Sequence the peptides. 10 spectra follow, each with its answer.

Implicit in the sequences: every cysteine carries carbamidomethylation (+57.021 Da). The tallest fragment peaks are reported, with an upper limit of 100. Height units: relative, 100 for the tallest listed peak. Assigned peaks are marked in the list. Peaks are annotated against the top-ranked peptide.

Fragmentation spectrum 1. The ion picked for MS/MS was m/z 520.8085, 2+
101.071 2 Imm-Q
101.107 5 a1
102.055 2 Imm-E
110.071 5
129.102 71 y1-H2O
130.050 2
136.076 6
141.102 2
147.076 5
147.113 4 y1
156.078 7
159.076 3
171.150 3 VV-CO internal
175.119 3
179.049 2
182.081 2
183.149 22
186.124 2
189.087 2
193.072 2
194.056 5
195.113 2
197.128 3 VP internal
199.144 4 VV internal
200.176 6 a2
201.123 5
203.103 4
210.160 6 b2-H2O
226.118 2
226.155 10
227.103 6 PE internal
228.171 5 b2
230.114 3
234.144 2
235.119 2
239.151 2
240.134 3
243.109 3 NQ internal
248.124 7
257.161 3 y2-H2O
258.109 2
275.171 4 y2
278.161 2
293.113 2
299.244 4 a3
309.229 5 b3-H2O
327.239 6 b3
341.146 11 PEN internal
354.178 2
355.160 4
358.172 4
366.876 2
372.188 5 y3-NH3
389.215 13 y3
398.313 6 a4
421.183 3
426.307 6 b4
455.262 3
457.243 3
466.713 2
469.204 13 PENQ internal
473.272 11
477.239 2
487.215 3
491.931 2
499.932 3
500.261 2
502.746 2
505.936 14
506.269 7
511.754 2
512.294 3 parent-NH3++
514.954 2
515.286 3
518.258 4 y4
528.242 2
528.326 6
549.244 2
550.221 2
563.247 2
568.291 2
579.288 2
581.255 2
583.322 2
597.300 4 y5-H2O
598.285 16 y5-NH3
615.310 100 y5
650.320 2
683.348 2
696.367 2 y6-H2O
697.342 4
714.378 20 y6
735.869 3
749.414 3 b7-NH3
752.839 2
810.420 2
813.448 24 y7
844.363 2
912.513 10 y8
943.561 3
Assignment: KVVVPENQK
Probability correct: 99%
Alternative assignments: none close
Chemical formula: C46H81N13O14
Theoretical neutral mass: 1039.6026 Da
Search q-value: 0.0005
Neutral mass: 1039.602 Da

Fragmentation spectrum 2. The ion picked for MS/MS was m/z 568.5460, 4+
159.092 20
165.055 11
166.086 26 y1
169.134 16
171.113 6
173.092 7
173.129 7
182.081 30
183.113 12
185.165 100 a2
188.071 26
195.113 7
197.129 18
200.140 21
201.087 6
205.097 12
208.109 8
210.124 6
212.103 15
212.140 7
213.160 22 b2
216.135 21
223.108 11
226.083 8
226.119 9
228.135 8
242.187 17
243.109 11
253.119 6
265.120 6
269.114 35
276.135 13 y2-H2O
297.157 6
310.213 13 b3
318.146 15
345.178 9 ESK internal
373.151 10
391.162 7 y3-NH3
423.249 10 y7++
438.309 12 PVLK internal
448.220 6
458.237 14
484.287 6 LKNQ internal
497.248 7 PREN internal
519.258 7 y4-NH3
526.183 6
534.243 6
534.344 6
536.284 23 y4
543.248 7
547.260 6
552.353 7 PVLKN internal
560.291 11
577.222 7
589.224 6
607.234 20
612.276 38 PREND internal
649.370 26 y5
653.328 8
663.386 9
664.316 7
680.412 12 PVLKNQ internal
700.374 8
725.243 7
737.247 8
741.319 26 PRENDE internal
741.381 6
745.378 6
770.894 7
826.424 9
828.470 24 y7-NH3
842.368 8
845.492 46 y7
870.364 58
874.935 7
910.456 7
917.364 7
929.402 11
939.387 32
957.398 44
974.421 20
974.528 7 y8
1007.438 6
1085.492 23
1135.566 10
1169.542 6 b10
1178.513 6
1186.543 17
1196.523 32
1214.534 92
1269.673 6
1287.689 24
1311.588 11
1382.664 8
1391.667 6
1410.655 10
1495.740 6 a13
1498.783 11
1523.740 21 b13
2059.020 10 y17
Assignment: VLPRENDEESKEPVLKNQF
Probability correct: 99%
Alternative assignments: none close
Chemical formula: C99H159N27O34
Theoretical neutral mass: 2270.1543 Da
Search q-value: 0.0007
Neutral mass: 2270.155 Da

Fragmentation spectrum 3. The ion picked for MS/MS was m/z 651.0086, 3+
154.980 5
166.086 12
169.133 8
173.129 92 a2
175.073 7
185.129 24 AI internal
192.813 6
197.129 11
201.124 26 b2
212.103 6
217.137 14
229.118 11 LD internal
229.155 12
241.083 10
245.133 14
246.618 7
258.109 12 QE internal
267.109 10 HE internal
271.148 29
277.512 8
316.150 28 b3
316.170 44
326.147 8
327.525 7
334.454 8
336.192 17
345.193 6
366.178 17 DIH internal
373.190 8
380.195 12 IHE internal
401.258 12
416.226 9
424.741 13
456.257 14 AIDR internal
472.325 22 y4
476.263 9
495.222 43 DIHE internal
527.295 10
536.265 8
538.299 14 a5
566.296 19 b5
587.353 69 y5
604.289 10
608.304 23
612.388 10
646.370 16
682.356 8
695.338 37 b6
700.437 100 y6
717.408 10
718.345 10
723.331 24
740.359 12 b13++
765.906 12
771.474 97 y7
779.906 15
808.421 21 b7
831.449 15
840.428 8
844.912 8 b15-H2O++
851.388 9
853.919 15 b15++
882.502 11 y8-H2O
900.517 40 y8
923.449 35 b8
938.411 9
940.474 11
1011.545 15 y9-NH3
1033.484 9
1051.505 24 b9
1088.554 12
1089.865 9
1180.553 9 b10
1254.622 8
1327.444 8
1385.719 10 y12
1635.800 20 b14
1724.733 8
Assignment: SLDIHELDQEAIDRAIL
Probability correct: 99%
Alternative assignments: none close
Chemical formula: C84H139N23O30
Theoretical neutral mass: 1950.0058 Da
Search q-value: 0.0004
Neutral mass: 1950.004 Da

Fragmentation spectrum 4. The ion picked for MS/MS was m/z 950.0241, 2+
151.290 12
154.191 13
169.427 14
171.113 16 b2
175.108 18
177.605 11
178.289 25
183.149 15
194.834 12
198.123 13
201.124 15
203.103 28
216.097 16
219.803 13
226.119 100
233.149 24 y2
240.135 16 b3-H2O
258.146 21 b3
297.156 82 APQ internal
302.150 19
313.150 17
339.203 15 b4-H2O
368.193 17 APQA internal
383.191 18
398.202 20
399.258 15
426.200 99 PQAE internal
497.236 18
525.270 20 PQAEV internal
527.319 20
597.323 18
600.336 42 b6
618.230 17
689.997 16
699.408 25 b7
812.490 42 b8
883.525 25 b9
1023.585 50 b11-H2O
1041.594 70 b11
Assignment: AVSVKDVLASAPQAEVTTL
Probability correct: 90%
Alternative assignments: none close
Chemical formula: C83H143N21O29
Theoretical neutral mass: 1898.0361 Da
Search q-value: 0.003
Neutral mass: 1898.034 Da

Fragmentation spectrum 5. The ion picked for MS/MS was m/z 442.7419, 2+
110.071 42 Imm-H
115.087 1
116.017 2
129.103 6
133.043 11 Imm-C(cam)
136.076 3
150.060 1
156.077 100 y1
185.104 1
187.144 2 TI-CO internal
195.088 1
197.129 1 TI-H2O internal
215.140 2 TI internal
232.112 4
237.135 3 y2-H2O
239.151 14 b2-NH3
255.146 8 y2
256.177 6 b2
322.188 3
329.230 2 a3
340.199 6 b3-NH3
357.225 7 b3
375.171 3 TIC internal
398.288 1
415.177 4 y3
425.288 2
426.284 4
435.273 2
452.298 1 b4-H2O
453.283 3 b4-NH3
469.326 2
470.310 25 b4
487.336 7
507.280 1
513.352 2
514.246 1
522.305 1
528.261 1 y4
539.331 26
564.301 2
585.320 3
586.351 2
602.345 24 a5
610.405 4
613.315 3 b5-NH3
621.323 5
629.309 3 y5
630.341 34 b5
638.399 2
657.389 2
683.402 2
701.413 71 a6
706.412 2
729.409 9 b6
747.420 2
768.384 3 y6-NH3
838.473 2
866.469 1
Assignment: VRTICVH
Probability correct: 99%
Alternative assignments: none close
Chemical formula: C37H65N13O10S
Theoretical neutral mass: 883.4698 Da
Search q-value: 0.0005
Neutral mass: 883.469 Da

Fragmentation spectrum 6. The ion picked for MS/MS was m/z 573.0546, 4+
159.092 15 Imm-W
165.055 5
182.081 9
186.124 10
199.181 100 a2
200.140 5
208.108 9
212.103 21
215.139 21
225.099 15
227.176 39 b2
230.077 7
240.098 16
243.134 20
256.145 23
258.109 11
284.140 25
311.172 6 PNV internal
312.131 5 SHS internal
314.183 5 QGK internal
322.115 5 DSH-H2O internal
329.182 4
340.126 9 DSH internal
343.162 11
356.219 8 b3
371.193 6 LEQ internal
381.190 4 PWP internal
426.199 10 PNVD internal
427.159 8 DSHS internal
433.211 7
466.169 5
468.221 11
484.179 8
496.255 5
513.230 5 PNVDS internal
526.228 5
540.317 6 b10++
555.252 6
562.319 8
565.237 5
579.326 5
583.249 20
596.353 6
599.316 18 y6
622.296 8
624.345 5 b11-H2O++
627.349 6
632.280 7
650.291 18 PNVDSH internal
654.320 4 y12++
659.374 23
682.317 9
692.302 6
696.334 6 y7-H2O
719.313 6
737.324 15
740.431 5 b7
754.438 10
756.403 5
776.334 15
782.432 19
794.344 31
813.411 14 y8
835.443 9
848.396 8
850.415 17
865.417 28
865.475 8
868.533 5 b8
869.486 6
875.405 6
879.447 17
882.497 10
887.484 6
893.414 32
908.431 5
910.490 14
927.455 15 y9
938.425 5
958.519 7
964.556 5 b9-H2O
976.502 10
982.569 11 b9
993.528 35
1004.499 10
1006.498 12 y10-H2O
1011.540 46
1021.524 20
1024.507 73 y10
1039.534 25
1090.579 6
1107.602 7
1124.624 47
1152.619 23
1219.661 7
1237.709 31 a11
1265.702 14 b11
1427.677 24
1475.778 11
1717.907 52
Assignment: LLEQGKAKNPWPNVDSHSGVL
Probability correct: 99%
Alternative assignments: none close
Chemical formula: C102H161N29O31
Theoretical neutral mass: 2288.1913 Da
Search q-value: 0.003
Neutral mass: 2288.189 Da

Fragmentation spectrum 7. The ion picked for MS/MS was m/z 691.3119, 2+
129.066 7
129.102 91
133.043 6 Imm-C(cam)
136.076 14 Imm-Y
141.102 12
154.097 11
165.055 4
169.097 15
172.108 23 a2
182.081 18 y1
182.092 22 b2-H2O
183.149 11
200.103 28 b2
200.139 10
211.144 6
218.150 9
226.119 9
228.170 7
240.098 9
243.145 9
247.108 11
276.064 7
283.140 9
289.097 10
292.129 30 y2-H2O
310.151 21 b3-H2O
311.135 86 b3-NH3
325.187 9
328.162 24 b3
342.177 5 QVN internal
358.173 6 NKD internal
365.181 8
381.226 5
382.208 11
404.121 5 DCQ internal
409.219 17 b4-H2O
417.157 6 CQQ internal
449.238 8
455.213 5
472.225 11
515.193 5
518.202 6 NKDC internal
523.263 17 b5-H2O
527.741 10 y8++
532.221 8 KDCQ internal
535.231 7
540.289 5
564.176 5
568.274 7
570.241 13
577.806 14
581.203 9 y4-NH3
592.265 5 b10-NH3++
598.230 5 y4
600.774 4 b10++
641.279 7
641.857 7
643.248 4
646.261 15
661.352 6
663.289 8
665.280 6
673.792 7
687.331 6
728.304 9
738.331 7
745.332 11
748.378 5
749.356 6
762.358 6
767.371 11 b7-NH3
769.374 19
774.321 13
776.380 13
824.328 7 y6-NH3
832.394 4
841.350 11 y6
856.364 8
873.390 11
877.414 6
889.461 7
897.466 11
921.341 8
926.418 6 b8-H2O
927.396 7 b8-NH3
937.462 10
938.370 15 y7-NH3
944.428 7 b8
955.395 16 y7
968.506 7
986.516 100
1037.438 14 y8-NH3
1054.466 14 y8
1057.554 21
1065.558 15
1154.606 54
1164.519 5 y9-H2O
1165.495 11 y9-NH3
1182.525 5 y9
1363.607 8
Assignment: QAQVNKDCQQY
Probability correct: 99%
Alternative assignments: none close
Chemical formula: C56H88N18O21S
Theoretical neutral mass: 1380.6092 Da
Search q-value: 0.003
Neutral mass: 1380.609 Da

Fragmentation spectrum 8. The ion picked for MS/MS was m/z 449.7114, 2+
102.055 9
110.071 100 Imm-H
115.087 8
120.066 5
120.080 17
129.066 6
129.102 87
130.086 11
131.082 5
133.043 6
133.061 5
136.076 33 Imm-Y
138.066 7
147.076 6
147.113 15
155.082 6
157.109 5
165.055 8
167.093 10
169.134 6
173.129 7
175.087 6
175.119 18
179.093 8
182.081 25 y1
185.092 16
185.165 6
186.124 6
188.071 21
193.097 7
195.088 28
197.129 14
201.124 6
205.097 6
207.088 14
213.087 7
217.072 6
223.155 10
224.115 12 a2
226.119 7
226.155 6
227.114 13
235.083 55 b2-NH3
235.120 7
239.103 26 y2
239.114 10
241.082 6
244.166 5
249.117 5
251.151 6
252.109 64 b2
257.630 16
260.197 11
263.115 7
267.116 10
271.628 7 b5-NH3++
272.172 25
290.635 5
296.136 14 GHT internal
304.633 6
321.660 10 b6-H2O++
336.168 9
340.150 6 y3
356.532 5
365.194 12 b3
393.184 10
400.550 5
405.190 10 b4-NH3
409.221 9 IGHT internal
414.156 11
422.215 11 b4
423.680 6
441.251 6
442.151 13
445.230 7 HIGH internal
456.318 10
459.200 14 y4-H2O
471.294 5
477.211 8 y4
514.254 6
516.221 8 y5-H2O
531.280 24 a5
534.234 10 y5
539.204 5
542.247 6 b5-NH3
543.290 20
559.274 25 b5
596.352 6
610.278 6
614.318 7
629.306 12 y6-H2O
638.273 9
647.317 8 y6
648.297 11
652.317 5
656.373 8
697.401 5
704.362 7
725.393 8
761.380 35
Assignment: NHIGHTGY
Probability correct: 99%
Alternative assignments: none close
Chemical formula: C39H55N13O12
Theoretical neutral mass: 897.4093 Da
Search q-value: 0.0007
Neutral mass: 897.408 Da

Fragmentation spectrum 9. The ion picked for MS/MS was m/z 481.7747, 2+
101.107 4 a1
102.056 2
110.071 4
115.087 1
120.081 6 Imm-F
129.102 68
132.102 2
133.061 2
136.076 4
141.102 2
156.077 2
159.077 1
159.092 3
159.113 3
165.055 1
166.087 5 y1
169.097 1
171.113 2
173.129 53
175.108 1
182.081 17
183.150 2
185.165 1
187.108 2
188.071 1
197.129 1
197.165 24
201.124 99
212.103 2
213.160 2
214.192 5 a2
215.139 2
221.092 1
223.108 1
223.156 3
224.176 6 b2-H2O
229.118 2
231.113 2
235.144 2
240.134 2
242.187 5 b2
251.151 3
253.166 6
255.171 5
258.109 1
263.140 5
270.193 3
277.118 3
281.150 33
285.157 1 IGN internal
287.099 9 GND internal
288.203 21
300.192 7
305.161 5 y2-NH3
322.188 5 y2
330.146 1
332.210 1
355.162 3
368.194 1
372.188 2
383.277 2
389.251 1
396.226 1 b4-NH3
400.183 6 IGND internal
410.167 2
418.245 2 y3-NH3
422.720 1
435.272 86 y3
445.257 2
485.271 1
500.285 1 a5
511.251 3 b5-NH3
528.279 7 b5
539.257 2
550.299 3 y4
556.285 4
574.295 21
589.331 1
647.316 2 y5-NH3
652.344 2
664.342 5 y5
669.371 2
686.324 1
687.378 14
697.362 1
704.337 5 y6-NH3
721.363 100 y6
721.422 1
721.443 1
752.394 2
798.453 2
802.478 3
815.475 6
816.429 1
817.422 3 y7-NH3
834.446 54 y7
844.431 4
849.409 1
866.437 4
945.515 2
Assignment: KIGNDIRF
Probability correct: 99%
Alternative assignments: none close
Chemical formula: C43H71N13O12
Theoretical neutral mass: 961.5345 Da
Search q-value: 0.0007
Neutral mass: 961.535 Da

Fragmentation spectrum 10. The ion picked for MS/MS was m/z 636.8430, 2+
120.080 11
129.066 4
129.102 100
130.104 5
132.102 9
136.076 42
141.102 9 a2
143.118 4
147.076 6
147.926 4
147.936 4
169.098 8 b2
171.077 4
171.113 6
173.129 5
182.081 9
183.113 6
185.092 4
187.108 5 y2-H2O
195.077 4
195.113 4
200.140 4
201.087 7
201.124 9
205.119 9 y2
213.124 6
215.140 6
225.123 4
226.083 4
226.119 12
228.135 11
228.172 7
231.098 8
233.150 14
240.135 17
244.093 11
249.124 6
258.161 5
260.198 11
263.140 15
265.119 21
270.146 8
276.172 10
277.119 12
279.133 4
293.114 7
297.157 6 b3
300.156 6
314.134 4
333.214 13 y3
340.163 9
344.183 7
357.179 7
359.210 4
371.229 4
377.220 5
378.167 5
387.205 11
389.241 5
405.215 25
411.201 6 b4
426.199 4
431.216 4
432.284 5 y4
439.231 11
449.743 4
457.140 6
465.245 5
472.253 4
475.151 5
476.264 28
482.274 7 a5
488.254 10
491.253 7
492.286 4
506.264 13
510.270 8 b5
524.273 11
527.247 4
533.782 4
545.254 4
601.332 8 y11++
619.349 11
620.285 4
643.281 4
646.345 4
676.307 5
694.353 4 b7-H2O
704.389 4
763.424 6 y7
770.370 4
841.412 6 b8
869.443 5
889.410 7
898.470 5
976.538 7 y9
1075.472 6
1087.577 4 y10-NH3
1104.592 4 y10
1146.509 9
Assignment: APQNVTTEVKSV
Probability correct: 90%
Alternative assignments: none close
Chemical formula: C54H93N15O20
Theoretical neutral mass: 1271.6721 Da
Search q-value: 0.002
Neutral mass: 1271.671 Da

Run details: The sample derives from Caenorhabditis elegans. Proteolytic enzyme: chymotrypsin.